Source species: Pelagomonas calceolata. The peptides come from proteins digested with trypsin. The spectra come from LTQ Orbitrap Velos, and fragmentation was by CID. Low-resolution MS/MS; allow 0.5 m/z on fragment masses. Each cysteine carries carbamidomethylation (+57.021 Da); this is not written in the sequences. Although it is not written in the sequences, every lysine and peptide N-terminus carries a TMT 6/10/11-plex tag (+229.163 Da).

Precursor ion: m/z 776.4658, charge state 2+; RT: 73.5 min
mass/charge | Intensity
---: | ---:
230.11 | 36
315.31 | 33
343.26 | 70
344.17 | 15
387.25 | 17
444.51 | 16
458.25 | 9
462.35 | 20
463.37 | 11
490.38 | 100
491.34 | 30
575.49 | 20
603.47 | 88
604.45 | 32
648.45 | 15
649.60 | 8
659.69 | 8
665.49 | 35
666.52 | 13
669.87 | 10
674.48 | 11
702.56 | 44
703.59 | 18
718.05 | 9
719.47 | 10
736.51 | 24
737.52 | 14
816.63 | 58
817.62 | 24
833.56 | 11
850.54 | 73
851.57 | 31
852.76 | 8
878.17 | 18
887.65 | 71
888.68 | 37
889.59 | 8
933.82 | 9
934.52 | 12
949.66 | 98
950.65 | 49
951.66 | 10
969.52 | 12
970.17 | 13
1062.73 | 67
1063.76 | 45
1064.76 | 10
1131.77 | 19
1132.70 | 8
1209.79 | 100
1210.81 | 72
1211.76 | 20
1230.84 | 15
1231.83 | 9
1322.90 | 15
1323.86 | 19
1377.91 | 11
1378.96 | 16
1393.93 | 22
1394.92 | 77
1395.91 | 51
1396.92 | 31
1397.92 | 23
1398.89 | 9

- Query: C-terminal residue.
  Arginine [R].

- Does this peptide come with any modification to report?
  No reportable modification.

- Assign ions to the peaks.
  665.49  y5
736.51  y6
850.54  y7
949.66  y8
1062.73  y9
1209.79  y10
343.26  b1
490.38  b2
603.47  b3
702.56  b4
816.63  b5
887.65  b6
1131.77  b8
1230.84  b9
1377.91  b10
648.45  y5-NH3
719.47  y6-NH3
833.56  y7-NH3
315.31  a1
462.35  a2
575.49  a3
674.48  a4
491.34  b2 M+1
604.45  b3 M+1
649.60  y5-NH3 M+1
666.52  y5 M+1
703.59  b4 M+1
737.52  y6 M+1
817.62  b5 M+1
851.57  y7 M+1
888.68  b6 M+1
950.65  y8 M+1
1063.76  y9 M+1
1132.70  b8 M+1
1210.81  y10 M+1
1231.83  b9 M+1

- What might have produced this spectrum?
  {"LFIVNAPFVFR": "confident, 99%"}

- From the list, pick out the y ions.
  y5, y6, y7, y8, y9 and y10.

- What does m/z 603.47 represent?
  The peak at m/z 603.47 is b3: the first 3 residues (LFI), charge 1+.